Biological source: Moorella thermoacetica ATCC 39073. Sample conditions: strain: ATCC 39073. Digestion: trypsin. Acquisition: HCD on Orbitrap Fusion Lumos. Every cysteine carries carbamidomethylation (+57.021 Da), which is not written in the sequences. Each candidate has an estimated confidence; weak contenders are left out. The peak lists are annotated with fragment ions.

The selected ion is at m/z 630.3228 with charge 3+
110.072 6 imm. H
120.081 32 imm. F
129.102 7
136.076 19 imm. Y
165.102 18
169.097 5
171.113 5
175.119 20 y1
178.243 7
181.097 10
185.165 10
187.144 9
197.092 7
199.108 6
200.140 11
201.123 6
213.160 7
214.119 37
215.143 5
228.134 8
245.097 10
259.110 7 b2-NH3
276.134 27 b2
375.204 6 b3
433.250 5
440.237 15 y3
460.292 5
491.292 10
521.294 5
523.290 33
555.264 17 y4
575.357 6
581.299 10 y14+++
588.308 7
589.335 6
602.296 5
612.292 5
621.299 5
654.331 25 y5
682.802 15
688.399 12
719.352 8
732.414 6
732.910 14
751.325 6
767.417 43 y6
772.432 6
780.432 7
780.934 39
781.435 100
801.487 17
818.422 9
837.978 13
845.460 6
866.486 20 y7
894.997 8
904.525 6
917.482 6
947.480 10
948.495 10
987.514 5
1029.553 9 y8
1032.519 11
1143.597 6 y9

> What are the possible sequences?
FQVLEENYVLVDQHR
Assignment confidence: 99%
Other contenders: none